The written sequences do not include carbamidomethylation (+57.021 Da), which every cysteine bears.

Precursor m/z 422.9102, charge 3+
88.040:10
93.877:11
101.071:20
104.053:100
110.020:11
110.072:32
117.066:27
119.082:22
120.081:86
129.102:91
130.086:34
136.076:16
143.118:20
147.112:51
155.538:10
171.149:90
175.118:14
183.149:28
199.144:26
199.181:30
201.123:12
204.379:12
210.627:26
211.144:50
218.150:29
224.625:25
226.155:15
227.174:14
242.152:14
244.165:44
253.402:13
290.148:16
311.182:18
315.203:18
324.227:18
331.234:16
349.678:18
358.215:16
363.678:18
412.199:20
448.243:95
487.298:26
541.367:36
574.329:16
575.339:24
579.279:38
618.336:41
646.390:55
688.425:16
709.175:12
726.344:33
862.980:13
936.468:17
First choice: RPGHMFPLIAK
Confidence: high
Lower-ranked matches: none in contention
Mass error: +1.6 ppm; Share of listed intensity explained: 58%; Backbone bonds with an ion: 8 of 10; From protein: Riboflavin biosynthesis protein RibBA (ribA, B0MBI9); Residues: 122-132; Protein's organism: Anaerostipes caccae; Residues the ladder does not order: R1-G3
Fragment matches: 104.053 M immonium; 110.072 H immonium; 120.081 F immonium; 129.102 y1-H2O; 130.086 y1-NH3; 147.112 y1; 183.149 internal-PL-CO; 199.181 internal-LI-CO; 201.123 y2-NH3; 211.144 internal-PL; 218.150 y2; 224.625 b4++; 227.174 internal-LI; 290.148 b5++; 311.182 b3; 324.227 internal-PLI; 331.234 y3; 358.215 internal-FPL; 363.678 b6++; 412.199 b7++; 448.243 b4; 541.367 y5; 579.279 b5; 726.344 b6

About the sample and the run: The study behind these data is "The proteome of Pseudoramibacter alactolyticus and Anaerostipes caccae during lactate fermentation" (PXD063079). Species in the dataset: Anaerostipes caccae and Pseudoramibacter alactolyticus. Sample details: material: cells; time: mid-exponential phase. The proteins were cleaved with trypsin. Which instrument and fragmentation? Q Exactive and HCD.